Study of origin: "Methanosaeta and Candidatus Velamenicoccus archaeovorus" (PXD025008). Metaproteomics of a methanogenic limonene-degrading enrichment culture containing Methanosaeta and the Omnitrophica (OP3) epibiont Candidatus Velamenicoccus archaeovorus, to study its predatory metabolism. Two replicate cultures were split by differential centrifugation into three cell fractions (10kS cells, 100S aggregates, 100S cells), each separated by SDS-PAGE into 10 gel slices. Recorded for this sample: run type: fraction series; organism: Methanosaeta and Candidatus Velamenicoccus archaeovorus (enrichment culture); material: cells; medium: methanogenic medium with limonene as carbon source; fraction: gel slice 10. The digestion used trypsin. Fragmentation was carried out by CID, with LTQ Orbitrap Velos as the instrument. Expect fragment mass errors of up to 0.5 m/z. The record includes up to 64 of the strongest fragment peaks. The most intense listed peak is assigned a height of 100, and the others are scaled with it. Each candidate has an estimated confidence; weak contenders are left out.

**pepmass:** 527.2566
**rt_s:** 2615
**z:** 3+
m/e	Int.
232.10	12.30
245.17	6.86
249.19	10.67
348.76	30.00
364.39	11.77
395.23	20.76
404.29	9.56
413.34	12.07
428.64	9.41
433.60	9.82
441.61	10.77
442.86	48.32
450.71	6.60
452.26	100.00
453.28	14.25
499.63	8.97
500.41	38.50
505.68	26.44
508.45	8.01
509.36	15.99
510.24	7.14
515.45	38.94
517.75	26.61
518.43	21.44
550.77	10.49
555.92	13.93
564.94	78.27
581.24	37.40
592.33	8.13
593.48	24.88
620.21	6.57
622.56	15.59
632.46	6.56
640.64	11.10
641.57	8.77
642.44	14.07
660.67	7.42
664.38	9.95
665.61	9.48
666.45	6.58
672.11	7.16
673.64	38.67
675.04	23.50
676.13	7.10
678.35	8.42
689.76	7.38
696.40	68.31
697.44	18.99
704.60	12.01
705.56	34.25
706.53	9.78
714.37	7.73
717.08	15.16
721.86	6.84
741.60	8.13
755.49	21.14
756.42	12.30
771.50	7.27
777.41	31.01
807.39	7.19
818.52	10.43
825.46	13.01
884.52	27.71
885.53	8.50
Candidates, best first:
1. GIKIDDLEDEGYGR	near certain, 99%
Elemental formula: C67H106N18O26
Calculated monoisotopic mass: 1578.7526 Da
Bonds covered: 8 of 13
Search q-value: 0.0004
Order taken from the database: G1-I2, K3-D6, G13-R14
Assigned peaks: 452.26 y4 | 564.94 b10++ | 696.40 y6 | 442.86 b8++ | 500.41 b9++ | 581.24 y5 | 705.56 y12++ | 348.76 y6++ | 884.52 b8 | 593.48 b11++ | 675.04 b12++ | 755.49 b7 | 395.23 y3 | 697.44 y6 M+1 | 509.36 b5-H2O | 453.28 y4 M+1 | 642.44 b6 | 555.92 b10-H2O++ | 825.46 y7 | 232.10 y2 | 756.42 b7 M+1 | 413.34 y7++ | 885.53 b8 M+1 | 678.35 y6-H2O | 807.39 y7-H2O | 632.46 y11-H2O++